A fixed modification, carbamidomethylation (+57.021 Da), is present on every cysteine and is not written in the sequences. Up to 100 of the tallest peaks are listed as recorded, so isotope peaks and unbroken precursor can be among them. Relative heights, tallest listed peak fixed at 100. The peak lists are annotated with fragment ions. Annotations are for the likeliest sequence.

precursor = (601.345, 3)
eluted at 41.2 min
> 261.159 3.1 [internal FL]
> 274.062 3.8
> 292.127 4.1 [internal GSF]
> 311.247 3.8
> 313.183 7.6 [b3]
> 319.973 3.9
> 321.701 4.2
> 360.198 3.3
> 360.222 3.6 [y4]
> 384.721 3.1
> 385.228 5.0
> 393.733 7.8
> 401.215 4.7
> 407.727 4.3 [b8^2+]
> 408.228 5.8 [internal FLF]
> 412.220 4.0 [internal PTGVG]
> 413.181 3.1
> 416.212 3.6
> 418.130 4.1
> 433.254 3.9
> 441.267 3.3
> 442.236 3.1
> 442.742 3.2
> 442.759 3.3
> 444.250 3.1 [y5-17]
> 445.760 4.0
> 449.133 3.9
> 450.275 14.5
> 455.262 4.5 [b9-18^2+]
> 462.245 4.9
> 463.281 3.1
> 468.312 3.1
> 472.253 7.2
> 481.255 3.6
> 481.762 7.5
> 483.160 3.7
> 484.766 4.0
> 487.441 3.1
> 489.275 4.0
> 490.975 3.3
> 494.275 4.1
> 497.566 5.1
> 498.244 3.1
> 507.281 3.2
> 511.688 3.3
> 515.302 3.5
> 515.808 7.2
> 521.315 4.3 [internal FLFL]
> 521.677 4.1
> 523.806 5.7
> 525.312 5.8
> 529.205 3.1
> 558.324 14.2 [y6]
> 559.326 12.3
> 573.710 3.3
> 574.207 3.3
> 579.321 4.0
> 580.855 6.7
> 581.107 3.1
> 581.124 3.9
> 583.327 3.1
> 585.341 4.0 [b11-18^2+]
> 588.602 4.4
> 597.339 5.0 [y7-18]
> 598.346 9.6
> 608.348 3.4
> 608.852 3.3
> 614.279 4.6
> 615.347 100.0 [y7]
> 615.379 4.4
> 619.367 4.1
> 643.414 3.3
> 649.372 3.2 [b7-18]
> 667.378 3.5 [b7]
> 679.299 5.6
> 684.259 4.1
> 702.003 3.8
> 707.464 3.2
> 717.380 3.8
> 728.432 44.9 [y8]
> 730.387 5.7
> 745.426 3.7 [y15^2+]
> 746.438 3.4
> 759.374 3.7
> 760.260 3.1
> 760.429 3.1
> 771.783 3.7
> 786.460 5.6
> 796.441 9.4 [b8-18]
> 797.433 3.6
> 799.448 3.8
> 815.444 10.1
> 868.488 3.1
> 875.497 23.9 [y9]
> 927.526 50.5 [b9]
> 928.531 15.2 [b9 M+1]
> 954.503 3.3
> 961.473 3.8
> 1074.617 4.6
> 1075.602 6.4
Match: PSKPIGSFLFLGPTGVGK (prob. 90%)
Modifications: none | Elemental formula: C86H136N20O22 | Intensity explained: 48% | Cleavages seen: 8 of 17 | From protein: Chaperone protein ClpB (clpB, Q9A9T4) | Observed mass: 1801.013 Da | Cleavage: one end was not made by the enzyme | Order not fixed by the main ion series: P1-K3, P4-S7, P13-T14, G15-K18

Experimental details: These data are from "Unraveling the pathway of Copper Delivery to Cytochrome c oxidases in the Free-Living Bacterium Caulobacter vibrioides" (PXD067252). Sample from Caulobacter vibrioides NA1000. Sample details: strain: NA1000; material: whole cells. Protein digestion was performed with trypsin. The mass spectrometer used for acquisition was timsTOF Pro.